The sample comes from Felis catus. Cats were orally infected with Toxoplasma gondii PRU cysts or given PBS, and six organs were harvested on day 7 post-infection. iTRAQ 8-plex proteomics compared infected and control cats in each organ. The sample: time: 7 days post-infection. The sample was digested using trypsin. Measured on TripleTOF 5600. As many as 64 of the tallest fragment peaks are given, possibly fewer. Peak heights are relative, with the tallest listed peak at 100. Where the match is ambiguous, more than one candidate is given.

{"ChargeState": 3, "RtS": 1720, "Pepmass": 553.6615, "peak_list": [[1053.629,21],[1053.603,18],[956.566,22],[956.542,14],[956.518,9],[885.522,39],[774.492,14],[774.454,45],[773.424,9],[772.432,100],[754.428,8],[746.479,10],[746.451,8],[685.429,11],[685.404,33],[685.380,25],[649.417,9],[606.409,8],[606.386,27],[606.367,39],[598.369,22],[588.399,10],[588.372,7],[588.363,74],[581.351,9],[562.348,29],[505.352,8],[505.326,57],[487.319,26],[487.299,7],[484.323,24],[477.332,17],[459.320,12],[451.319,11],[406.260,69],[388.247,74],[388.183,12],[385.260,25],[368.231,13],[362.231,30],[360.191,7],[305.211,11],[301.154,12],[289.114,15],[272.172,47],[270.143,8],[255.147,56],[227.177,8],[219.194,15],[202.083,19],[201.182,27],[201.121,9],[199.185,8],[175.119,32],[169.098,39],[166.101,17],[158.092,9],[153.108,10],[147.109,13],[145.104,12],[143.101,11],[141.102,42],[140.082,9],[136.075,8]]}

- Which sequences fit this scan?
  1. (+304.21)-TVTPALSSNVLPR	99%

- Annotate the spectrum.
  772.43  y7
588.36  b3-H2O
406.26  b1
505.33  b2
255.15  y2-NH3
272.17  y2
774.45  b5
141.10  int PA-CO
169.10  int PA
606.37  b3
885.52  y8
685.40  y6
175.12  y1
487.32  b2-H2O
385.26  y3
484.32  y4
598.37  y5
956.57  b7-H2O
202.08  int SN
1053.60  y10
477.33  a2
289.11  int SSN
956.54  y9
368.23  y3-NH3
388.18  int SSNV
305.21  cleaved tag
685.43  b4-H2O
158.09  y1-NH3
581.35  y5-NH3
754.43  y7-H2O
270.14  int TPA

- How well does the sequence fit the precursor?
  Referenced to the computed m/z of 553.6629, the error is -2.6 ppm.

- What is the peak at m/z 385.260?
  m/z 385.260 is due to y3, that is, the last 3 residues (LPR), charge 1+.

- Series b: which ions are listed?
  b1, b2, b3 and b5.

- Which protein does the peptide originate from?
  Endoplasmic reticulum junction formation protein lunapark (LNPK, A0ABI7Z4Z3), residues 211 to 223.